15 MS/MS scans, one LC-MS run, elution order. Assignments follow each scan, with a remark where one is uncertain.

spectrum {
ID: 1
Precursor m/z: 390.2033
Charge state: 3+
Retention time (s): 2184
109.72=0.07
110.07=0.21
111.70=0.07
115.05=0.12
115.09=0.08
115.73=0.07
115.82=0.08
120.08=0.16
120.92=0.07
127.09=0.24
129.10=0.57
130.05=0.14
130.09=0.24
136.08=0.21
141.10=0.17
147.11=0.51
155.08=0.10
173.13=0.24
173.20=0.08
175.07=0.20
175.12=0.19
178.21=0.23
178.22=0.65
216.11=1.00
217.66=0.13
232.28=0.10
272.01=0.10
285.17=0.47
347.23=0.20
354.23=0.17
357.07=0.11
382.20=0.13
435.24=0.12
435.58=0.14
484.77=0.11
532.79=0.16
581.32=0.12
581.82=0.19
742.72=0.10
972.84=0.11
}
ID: no peptide assigned

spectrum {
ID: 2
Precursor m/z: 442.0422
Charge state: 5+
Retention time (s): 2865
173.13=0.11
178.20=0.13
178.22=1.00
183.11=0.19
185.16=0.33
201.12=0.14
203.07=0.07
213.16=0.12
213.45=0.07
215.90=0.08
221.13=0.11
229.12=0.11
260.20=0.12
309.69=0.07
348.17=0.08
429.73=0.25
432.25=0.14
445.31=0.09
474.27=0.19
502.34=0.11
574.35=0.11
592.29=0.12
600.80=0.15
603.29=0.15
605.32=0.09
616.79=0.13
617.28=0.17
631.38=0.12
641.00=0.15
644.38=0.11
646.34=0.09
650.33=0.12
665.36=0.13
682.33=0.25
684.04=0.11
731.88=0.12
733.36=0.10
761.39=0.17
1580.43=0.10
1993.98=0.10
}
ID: VLQC(cam)HKPVHAEYLEK(gg)LK
Probability: 0.85
Competing matches: anything else (prob. 0.15)
Mass error: +0.8 ppm
Order not shown by the fragments: V1-L2, Q3-E11, L16-K17
Annotation:
  185.16 a2
  213.16 b2
  260.20 y2
  502.34 y3
  631.38 y4
  650.33 b11^2+
  731.88 b12^2+

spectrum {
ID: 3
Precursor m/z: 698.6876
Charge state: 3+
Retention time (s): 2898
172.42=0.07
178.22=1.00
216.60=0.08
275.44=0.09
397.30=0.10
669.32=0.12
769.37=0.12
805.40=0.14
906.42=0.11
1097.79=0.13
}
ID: ATAK(gg)ATVAAFAASEGHSHPR
Probability: 0.60
Competing matches: anything else (prob. 0.40)
Annotation:
  669.32 y13^2+
  769.37 y15^2+
  906.42 y8

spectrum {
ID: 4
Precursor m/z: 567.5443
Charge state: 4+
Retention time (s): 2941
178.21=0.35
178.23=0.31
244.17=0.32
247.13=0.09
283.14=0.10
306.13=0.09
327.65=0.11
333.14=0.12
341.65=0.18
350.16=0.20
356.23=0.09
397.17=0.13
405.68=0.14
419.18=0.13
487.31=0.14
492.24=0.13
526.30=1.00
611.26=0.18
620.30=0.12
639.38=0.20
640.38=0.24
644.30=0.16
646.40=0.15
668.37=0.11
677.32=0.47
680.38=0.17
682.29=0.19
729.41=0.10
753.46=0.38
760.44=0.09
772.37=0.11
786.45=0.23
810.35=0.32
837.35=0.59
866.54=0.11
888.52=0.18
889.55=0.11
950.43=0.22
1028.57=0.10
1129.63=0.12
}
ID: SQHSGNAQVTQTK(gg)FLPNAPK
Probability: 0.90
Competing matches: none found
Mass error: +1.2 ppm
Order not shown by the fragments: S1-N6, V9-Q11, P16-A18, P19-K20
Annotation:
  244.17 y2
  283.14 internal-PNA
  306.13 b6^2+
  333.14 b7-NH3^2+
  341.65 b7^2+
  397.17 b8-NH3^2+
  405.68 b8^2+
  526.30 y5
  611.26 b6
  620.30 b12^2+
  639.38 y6
  682.29 b7
  729.41 y12^2+
  786.45 y7
  810.35 b8
  1028.57 y8
  1129.63 y9

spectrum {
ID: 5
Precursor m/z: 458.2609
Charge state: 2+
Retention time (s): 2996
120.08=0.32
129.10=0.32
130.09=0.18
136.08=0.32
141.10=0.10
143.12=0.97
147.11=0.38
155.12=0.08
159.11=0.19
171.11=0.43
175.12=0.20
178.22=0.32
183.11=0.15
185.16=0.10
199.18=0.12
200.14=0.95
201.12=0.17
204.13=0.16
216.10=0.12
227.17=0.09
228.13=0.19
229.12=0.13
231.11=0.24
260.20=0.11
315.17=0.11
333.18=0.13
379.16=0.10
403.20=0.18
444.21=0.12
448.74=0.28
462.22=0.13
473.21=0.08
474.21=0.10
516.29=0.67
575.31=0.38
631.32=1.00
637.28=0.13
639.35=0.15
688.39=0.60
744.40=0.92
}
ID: NIILEEGK
Probability: 0.98
Competing matches: none found
Mass error: -0.1 ppm
Order not shown by the fragments: N1-I2
Annotation:
  129.10 y1-H2O
  130.09 y1-NH3
  147.11 y1
  200.14 a2
  204.13 y2
  228.13 b2
  315.17 y3-H2O
  333.18 y3
  444.21 y4-H2O
  462.22 y4
  575.31 y5
  688.39 y6

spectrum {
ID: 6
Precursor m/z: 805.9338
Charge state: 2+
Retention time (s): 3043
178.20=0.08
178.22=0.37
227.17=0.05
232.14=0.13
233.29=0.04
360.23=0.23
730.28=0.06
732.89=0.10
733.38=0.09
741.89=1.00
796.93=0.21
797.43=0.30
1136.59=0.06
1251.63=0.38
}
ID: none found

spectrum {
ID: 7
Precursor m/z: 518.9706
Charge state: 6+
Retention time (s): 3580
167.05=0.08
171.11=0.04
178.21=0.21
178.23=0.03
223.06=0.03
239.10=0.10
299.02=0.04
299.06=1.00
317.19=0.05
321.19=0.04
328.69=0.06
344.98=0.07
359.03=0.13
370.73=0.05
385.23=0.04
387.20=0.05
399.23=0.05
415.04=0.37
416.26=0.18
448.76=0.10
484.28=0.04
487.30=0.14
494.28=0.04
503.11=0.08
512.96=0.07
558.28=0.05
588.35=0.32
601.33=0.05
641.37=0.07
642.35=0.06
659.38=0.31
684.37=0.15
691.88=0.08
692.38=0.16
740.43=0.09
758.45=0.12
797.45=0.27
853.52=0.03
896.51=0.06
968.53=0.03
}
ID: unidentified

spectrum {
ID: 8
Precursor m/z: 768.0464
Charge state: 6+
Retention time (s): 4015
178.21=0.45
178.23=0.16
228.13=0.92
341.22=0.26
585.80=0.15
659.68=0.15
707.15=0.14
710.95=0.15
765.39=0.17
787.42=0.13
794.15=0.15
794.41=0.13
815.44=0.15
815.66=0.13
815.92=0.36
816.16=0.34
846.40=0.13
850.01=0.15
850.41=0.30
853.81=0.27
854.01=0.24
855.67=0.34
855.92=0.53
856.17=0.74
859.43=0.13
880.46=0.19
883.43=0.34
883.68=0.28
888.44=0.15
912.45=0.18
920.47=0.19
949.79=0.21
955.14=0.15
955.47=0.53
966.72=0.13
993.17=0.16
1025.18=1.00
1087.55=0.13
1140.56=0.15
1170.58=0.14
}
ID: LNIPDTATETQC(cam)SVPIQC(cam)TDKTDKQEALFKPQAK(gg)DDINR
Probability: 0.60
Competing matches: anything else (prob. 0.40)
Annotation:
  228.13 b2
  341.22 b3
  585.80 y9^2+
  815.44 y13^2+
  912.45 y22^3+
  955.14 y23^3+
  955.47 b9
  1025.18 y25^3+
  1140.56 y28^3+
  1170.58 y9

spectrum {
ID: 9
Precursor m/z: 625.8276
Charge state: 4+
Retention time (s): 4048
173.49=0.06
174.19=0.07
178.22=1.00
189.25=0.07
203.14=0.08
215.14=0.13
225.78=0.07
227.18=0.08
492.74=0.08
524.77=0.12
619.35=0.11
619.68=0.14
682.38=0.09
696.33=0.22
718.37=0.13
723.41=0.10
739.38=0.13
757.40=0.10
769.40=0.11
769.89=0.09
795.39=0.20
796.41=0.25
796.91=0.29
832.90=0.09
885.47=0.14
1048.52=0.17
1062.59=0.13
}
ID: no confident match

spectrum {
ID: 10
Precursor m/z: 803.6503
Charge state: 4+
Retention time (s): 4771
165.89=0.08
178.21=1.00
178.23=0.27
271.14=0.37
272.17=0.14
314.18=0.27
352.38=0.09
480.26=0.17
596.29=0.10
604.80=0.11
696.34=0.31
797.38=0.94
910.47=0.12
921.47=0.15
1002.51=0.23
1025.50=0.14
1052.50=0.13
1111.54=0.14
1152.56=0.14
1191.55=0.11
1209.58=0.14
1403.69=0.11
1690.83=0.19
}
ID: AK(gg)PEPDILEEEKIYAYPSNITSETGFR
Probability: 0.85
Competing matches: anything else (prob. 0.15)
Mass error: +0.0 ppm
Order not shown by the fragments: A1-K2, P3-Y16, S18-N19, S22-E23, T24-R27
Annotation:
  314.18 b2
  480.26 y4
  596.29 y11-NH3^2+
  604.80 y11^2+
  696.34 y6
  797.38 y7
  910.47 y8
  1002.51 b16^2+
  1111.54 y10

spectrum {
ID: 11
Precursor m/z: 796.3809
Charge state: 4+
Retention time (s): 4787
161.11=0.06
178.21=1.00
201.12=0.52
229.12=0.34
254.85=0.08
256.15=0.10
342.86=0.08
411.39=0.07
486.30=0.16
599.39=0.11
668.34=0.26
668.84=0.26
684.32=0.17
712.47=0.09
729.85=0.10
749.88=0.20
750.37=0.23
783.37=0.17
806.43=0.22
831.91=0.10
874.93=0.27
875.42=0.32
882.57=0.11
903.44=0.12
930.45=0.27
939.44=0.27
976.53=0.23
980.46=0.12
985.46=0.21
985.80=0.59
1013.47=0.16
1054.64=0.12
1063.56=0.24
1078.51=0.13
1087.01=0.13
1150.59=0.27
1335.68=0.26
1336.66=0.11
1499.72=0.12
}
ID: VEPWK(gg)EQFFESYYGQSSGLSLEDSKK
Probability: 0.90
Competing matches: none found
Mass error: +2.0 ppm
Order not shown by the fragments: V1-E2, P3-F9, S11-Y12, G14-Q15, G18-L19, S20-K26
Annotation:
  201.12 a2
  229.12 b2
  668.34 y13^2+
  668.84 y13^2+ iso1
  749.88 y14^2+
  750.37 y14^2+ iso1
  806.43 y7
  874.93 y16^2+
  930.45 y17-H2O^2+
  939.44 y17^2+
  976.53 y9
  985.46 y24^3+
  985.80 y24^3+ iso1
  1063.56 y10
  1150.59 y11
  1335.68 y13

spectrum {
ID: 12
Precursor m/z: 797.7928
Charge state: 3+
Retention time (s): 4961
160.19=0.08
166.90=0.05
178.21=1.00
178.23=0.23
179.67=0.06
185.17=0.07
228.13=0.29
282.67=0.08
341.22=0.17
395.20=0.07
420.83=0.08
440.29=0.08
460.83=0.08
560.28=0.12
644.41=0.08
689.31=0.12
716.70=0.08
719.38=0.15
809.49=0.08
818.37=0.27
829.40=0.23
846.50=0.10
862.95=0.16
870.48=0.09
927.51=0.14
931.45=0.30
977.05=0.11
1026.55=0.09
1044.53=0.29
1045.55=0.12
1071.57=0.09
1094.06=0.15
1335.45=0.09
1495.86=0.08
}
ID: LNLVVKPLEK(gg)VLLEEGEAQR
Probability: 0.85
Competing matches: anything else (prob. 0.15)
Mass error: +1.4 ppm
Order not shown by the fragments: L1-N2, V5-K6, P7-V11, G16-R20
Annotation:
  228.13 b2
  341.22 b3
  440.29 b4
  560.28 y5
  689.31 y6
  818.37 y7
  862.95 y14^2+
  931.45 y8
  1044.53 y9

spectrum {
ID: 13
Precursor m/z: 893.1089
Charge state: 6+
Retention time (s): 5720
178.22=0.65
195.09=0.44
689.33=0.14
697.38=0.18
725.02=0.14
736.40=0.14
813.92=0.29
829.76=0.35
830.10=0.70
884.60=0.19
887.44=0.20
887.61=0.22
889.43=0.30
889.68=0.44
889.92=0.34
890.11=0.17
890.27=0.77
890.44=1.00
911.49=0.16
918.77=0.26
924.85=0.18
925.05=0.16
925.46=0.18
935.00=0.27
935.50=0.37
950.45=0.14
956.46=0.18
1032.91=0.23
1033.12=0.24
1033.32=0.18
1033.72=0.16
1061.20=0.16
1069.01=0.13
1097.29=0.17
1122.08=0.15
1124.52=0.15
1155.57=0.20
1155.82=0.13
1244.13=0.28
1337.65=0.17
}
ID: no reliable match

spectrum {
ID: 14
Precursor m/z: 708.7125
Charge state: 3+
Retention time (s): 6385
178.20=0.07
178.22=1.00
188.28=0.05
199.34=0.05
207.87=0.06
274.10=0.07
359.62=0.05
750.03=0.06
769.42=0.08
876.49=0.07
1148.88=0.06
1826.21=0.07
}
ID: SGEVTLAEIDVIFKDFVNK
Probability: 0.60
Competing matches: anything else (prob. 0.40)
Annotation:
  274.10 b3
  769.42 y13^2+
  876.49 y15^2+

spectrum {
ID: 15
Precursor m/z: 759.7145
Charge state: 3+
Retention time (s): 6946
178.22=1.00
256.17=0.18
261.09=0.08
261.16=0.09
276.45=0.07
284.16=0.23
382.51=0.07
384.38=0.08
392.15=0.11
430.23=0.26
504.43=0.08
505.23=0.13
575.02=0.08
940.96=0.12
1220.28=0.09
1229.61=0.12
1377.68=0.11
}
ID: (ac)-AGILFEDIFDVK(gg)DIDPEGK
Probability: 0.60
Competing matches: anything else (prob. 0.40)
Annotation:
  256.17 a3
  284.16 b3
  392.15 internal-FED
  430.23 y4
  940.96 y15^2+
  1229.61 y10

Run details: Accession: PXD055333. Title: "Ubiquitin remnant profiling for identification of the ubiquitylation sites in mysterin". The sample under study is from Homo sapiens. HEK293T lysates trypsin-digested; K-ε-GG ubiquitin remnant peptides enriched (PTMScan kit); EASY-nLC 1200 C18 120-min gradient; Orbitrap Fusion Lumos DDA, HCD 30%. Sample details: strain: HEK293T; material: cells; genotype: mysterin wild type overexpression; extract: K-ε-GG ubiquitin remnant peptide enrichment. For digestion, trypsin was used. Peptides were fragmented with HCD and the spectra were recorded on Orbitrap Fusion Lumos.